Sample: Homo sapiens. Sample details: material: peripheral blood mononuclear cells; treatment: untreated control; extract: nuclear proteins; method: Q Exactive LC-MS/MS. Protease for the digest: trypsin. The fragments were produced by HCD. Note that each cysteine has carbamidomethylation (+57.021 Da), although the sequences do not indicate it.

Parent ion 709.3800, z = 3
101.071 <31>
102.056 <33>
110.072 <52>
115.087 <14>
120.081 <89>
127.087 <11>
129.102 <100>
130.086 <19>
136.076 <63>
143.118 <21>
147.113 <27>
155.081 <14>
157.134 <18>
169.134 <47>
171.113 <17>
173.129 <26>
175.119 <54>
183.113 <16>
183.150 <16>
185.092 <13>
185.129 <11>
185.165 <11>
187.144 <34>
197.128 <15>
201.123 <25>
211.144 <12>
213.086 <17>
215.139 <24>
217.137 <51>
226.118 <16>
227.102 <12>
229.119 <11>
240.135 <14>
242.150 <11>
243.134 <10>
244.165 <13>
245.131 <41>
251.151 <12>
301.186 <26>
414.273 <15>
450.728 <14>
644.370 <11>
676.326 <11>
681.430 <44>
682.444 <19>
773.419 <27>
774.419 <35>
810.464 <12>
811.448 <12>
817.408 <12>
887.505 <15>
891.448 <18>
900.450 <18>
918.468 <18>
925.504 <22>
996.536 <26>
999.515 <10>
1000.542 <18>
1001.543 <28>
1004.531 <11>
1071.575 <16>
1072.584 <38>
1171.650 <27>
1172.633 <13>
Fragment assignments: 147.113 -> y1, 244.165 -> y2, 301.186 -> y3, 414.273 -> y4, 681.430 -> y7, 810.464 -> y8, 925.504 -> y9, 996.536 -> y10, 817.408 -> b7, 918.468 -> b8, 129.102 -> y1-H2O, 130.086 -> y1-NH3, 155.081 -> b2-CH4SO, 900.450 -> b8-H2O, 450.728 -> b8-H2O(2+), 999.515 -> b9-H2O, 102.056 -> immonium E
Peptide: M[+15.9949]AVKELETVLADEPGLLGPK - probable
Modifications: oxidation on M1
Elemental formula: C94H160N22O31S
Calculated monoisotopic mass: 2125.1341 Da
Matched intensity: 28%
Protein match: Nck-associated protein 1-like (NCKAP1L, P55160)
Protein positions: 346-365
Species: Homo sapiens
Observed mass: 2125.118 Da
Order not fixed by the main ion series: M1-E7, V9-L10, P14-L16